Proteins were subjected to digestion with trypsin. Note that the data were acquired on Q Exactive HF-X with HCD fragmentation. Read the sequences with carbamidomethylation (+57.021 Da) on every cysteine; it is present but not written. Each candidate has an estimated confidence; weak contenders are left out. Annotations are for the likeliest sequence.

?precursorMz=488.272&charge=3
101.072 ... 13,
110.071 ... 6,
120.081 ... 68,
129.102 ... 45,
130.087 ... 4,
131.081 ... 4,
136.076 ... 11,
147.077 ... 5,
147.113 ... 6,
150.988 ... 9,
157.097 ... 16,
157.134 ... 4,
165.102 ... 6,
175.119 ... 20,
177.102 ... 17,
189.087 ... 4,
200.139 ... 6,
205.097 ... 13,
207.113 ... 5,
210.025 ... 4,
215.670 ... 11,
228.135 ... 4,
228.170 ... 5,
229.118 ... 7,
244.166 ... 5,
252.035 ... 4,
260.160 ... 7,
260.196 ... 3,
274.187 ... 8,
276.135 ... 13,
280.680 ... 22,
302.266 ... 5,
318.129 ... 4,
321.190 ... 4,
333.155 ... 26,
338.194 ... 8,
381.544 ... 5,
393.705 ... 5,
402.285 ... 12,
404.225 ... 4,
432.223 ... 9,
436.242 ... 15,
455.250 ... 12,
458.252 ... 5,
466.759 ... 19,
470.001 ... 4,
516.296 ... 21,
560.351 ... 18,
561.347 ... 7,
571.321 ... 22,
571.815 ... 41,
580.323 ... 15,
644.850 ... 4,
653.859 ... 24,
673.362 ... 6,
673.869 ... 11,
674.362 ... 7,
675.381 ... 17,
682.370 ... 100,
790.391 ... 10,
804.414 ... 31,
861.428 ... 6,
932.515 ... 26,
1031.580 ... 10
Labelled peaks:
mz,ion
101.072,imm. Q
120.081,imm. F
129.102,a2
157.097,b2
175.119,y1
177.102,GF-CO internal
200.139,QV-CO internal
205.097,GF internal
228.135,QV internal
228.170,VK internal
274.187,y2
276.135,FQ internal
280.680,y5²⁺
321.190,b6-H2O²⁺
333.155,GFQ internal
338.194,y6²⁺
393.705,y7-H2O²⁺
402.285,y3
432.223,b4
436.242,y11³⁺
455.250,y12³⁺
458.252,y8-NH3²⁺
466.759,y8²⁺
516.296,y9²⁺
560.351,y5
571.321,y10-H2O²⁺
571.815,y10-NH3²⁺
580.323,y10²⁺
644.850,b12²⁺
653.859,y11²⁺
673.362,y12-H2O²⁺
675.381,y6
682.370,y12²⁺
804.414,y7
932.515,y8
1031.580,y9
Proposed sequence: VGFQVKEDGTKVR
How sure: very strong
Lower-ranked matches: none
PTMs: none | Bond coverage: 11 of 12 | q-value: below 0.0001 | Precursor neutral mass: 1461.794 Da